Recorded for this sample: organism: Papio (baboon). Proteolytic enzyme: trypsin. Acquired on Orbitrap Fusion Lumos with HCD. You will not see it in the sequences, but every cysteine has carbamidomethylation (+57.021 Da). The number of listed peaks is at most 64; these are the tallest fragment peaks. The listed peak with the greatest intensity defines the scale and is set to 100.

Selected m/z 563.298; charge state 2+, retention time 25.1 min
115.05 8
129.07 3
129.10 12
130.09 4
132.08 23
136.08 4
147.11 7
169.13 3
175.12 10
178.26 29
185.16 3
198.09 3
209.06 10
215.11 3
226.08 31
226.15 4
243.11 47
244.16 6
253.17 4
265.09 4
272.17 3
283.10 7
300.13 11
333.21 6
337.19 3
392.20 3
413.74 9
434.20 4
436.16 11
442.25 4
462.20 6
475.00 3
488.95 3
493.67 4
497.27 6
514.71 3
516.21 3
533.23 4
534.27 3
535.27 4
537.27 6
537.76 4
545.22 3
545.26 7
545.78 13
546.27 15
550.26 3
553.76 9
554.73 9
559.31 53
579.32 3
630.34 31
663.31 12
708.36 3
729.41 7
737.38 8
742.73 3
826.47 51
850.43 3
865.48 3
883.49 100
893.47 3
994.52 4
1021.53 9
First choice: NQGPVAPESVK (very high)
Modified residues: none
Protein: Microtubule associated protein 6 (MAP6, A0A8I5NZJ8)
Position in protein: 683-693
Precursor neutral mass: 1124.581 Da
Order not fixed by the main ion series: N1-Q2, P7-E8, S9-V10
Assigned peaks:
ion	m/z
y9	883.49
y5	559.31
y8	826.47
b2	243.11
y6	630.34
b2-NH3	226.08
y1-H2O	129.10
b3	300.13
y8(2+)	413.74
y1	147.11
y7	729.41
b3-NH3	283.10
y10-H2O(2+)	497.27
y3	333.21
y10-NH3	994.52
y9(2+)	442.25
y1-NH3	130.09
y9-H2O	865.48
a2	215.11
b6-NH3	550.26